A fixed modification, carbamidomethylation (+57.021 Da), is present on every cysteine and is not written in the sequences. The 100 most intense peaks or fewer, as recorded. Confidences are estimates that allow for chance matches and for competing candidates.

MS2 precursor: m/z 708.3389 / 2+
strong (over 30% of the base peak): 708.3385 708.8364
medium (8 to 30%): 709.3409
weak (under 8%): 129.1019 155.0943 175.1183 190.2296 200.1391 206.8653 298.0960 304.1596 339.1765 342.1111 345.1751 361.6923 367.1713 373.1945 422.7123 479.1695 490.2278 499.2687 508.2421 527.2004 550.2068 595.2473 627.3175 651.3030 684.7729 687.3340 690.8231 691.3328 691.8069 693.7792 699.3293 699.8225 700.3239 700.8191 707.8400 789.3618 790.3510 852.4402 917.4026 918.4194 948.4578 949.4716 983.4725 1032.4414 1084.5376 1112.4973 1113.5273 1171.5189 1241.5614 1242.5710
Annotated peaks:
ion	m/z
y1	175.12
y2	304.16
y6	789.36
y7	917.40
y8	1032.44
b4	499.27
b5	627.32
b7	852.44
b8	983.47
b9	1112.50
b10	1241.56
y9-NH3	1171.52
a2	200.14
p-H2O^2+	699.33
p-NH3^2+	699.82
p^2+	708.34
p-NH3^2+ M+1	700.32
p-NH3^2+ M+2	700.82
p^2+ M+1	708.84
p^2+ M+2	709.34
b10 M+1	1242.57
Hits:
  NLRDQPQMEER, probability 0.99
Modifications: none; Molecular formula: C56H94N20O21S; Monoisotopic mass: 1414.6623 Da; Matched intensity: 87%; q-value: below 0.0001; Taxon: Caenorhabditis elegans; Observed mass: 1414.663 Da

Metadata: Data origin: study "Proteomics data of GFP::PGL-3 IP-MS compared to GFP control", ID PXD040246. The biological material was derived from Caenorhabditis elegans. Sample conditions: material: embryos; treatment: heat stress (26 °C); extract: GFP-Trap immunoprecipitation. Digestion of the proteins employed trypsin. Run on Orbitrap Exploris 480, fragmented with HCD.